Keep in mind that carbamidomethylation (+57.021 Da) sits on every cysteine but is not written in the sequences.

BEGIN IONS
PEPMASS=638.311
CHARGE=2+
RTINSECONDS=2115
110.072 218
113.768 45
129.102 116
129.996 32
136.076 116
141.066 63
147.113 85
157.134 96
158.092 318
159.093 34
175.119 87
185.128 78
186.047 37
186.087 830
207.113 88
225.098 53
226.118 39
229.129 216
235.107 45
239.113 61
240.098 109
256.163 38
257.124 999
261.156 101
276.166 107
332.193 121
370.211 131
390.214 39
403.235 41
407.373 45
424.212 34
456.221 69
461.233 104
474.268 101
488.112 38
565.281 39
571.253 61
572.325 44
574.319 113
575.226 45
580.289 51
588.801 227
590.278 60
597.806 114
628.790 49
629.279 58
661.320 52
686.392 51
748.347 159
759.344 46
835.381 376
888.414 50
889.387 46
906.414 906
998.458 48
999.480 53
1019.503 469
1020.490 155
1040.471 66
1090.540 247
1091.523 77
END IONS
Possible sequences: {"NAAIASSAEEANK": "secure"}
PTMs: none
Elemental formula: C51H86N16O22
Cleavages seen: 11 of 12
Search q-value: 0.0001
Observed mass: 1274.607 Da
Order not fixed by the main ion series: N1-A2
Peak identities: {"147.113": "y1+", "261.156": "y2+", "332.193": "y3+", "461.233": "y4+", "590.278": "y5+", "661.320": "y6+", "748.347": "y7+", "835.381": "y8+", "906.414": "y9+", "1019.503": "y10+", "1090.540": "y11+", "186.087": "b2+", "257.124": "b3+", "370.211": "b4+", "129.102": "y1-H2O+", "888.414": "y9-H2O+", "889.387": "y9-NH3+", "239.113": "b3-H2O+", "240.098": "b3-NH3+", "158.092": "a2+", "229.129": "a3+", "157.134": "int AI-CO", "185.128": "int AI"}

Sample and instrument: Protease used: trypsin. Ion dissociation was performed by HCD.